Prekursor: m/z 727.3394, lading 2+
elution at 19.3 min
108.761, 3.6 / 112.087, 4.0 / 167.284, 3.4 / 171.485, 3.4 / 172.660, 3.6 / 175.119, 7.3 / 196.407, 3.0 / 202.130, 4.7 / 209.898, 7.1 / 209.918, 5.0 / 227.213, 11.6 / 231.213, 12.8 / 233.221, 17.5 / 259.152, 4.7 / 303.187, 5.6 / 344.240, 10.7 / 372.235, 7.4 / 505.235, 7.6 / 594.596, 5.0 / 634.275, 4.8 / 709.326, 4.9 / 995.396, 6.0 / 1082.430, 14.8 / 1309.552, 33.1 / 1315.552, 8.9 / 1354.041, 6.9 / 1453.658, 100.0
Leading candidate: [iTRAQ4plex]-GGLSTMEESGGER
Match confidence: near certain, 99%
Mods: an iTRAQ 4-plex tag on the N-terminus | Chemical formula: C54[13C]3H96N17[15N]O24S | Calculated monoisotopic mass: 1452.6637 Da | Bonds covered: 7 of 12 | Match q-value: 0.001
Explained peaks:
175.119 → y1
505.235 → y5
634.275 → y6
995.396 → y9
1082.430 → y10
202.130 → b1
259.152 → b2
372.235 → b3
344.240 → a3
1453.658 → parent
112.087 → immonium R-NH3

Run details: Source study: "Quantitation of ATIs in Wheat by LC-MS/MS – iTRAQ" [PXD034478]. Species in the dataset: Triticum aestivum and Triticum turgidum subsp. durum. Experimental condition: material: wholemeal flour (grain); extract: total extractable protein (50% 1-propanol, Tris-HCl, DTT), tryptic peptides; itraq mix: control cultivar (114, 116) and ATI-silenced line (115, 117). Protein cleavage by trypsin. These spectra were measured on Q Exactive HF.